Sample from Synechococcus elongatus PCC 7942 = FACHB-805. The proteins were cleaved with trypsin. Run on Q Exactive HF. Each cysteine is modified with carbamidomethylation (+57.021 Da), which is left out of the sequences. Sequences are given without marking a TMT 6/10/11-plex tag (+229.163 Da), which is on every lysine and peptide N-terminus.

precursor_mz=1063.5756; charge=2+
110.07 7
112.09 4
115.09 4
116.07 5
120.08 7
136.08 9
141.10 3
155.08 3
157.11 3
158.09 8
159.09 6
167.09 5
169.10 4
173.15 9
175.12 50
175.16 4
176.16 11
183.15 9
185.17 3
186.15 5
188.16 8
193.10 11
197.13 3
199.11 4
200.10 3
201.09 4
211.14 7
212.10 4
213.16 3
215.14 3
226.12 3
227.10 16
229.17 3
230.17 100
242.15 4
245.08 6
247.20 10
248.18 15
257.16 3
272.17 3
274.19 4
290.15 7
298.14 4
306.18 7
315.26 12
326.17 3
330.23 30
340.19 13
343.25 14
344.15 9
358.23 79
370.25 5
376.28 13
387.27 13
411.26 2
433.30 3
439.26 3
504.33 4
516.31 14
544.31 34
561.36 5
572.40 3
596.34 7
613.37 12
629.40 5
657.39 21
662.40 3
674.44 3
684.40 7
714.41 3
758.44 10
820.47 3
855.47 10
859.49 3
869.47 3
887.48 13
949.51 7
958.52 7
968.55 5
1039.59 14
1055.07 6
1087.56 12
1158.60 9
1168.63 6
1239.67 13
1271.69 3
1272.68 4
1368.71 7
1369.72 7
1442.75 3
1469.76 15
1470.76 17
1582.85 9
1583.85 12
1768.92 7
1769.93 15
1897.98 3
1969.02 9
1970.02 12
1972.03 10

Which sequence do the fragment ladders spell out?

In neutral form, the 2+ precursor at m/z 1063.5756 has a mass of 2125.137 Da.

y fragments, read from the C-terminus, starting with one water and one proton (19.018):
y1 175.12: +156.10 = R
y2 274.19: +99.07 = V
y3 387.27: +113.08 = L/I
y4 516.31: +129.04 = E
y5 613.37: +97.06 = P
y6 684.40: +71.03 = A
y8 855.47: +171.07 = a gap that fits G + N (order open)
y9 968.55: +113.08 = L/I
y10 1039.59: +71.04 = A
y11 1168.63: +129.04 = E
y12 1239.67: +71.04 = A
y13 1368.71: +129.04 = E
y14 1469.76: +101.05 = T
y15 1582.85: +113.09 = L/I
y16 1768.92: +186.07 = W
End of the y ladder to MH+: 357.22 = Q with the terminal +229.16

b-ion series, N-terminus onward, starting at 1.007 (a proton):
b1 358.23: +357.22 = Q with the terminal +229.16
b2 544.31: +186.08 = W
b3 657.39: +113.08 = L/I
b4 758.44: +101.05 = T
b5 887.48: +129.04 = E
b6 958.52: +71.04 = A
b7 1087.56: +129.04 = E
b8 1158.60: +71.04 = A
b9 1271.69: +113.09 = L/I
b11 1442.75: +171.06 = a gap that fits G + N (order open)

Partial sequence: QWLTEAEAL[171.06 Da]APELVR. Any L could be I.

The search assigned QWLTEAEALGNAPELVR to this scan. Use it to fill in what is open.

171.06: GN, 171.064 by calculation
Total: 2125.137 Da calculated, 2125.137 Da from the precursor.

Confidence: 99%
Annotation: 230.17 whole tag, 358.23 b1, 175.12 y1, 544.31 b2, 330.23 a1, 657.39 b3, 1470.76 y14+i, 227.10 internal-PE, 1469.76 y14, 516.31 y4, 1039.59 y10, 340.19 internal-PEL, 387.27 y3, 1239.67 y12, 887.48 b5, 1583.85 y15+i, 1087.56 b7, 613.37 y5, 758.44 b4, 855.47 y8, 1158.60 b8, 1582.85 y15, 158.09 y1-17, 1369.72 y13+i, 684.40 y6, 596.34 y5-17, 958.52 b6, 1768.92 y16, 1368.71 y13, 159.09 immonium W, 1055.07 p-17^2, 1168.63 y11, 968.55 y9, 629.40 a3, 370.25 y3-17, 298.14 internal-APE, 199.11 internal-PE-28, 112.09 immonium R-17, 201.09 internal-EA, 169.10 internal-AP, 242.15 internal-ALG, 274.19 y2, 1272.68 b9+i, 197.13 internal-LT-18, 1271.69 b9, 257.16 y2-17, 439.26 internal-PELV, 859.49 a5, 213.16 internal-LV, 869.47 b5-18, 215.14 internal-LT, 185.17 internal-LV-28, 157.11 y1-18, 1442.75 b11, 141.10 internal-AP-28